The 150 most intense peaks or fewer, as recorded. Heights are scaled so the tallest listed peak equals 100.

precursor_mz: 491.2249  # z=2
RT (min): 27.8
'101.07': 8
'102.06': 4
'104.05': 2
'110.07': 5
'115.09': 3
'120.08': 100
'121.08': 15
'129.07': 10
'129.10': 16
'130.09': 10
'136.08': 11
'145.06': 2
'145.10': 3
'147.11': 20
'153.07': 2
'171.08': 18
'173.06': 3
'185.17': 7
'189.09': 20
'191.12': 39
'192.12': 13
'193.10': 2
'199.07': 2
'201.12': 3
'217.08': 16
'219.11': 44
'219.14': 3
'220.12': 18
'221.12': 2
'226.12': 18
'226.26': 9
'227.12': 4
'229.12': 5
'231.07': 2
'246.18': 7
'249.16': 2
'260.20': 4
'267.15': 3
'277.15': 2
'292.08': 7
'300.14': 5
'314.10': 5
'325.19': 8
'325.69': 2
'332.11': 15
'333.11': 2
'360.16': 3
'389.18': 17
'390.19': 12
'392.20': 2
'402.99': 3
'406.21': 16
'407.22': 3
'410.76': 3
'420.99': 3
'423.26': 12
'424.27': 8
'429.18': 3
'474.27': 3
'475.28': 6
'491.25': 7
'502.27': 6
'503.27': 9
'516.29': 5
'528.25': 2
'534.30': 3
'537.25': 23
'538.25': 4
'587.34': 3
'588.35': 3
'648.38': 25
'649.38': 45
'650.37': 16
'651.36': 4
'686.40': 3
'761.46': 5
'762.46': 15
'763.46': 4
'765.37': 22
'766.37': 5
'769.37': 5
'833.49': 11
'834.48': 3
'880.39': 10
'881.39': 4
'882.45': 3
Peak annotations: 147.11 [y(1) +K], 246.18 [y(2) +V], 406.21 [y(3) +C[Carbamidomethyl]], 537.25 [y(4) +M], 765.37 [y(6) +DI], 880.39 [y(7) +D], 217.08 [b(2) +TD], 332.11 [b(3) +D], 129.10 [y(1)-H2O], 130.09 [y(1)-NH3], 389.18 [y(3)-NH3], 199.07 [b(2)-H2O], 314.10 [b(3)-H2O], 189.09 [a(2)], 360.16 [int(DIM)], 104.05 [immonium M], 333.11 [b(3)+i], 407.22 [y(3)+i], 538.25 [y(4)+i], 766.37 [y(6)+i], 881.39 [y(7)+i]
Candidate: TDDIMC[Carbamidomethyl]VK
Assignment confidence: confident, 99%
Mods: carbamidomethylation on C6
Cleavages seen: 7 of 7
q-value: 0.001
Neutral mass: 980.435 Da
Peptide ends: one end was not made by the enzyme

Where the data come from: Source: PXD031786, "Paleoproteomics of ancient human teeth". The sample material stems from Homo sapiens. Proteins briefly migrated on SDS-PAGE, excised as a single band, cysteines alkylated, trypsin digested; label-free shotgun LC-MS/MS on an Orbitrap Exploris 480. Digestion was done with trypsin. Analysis was carried out on Orbitrap Exploris 480.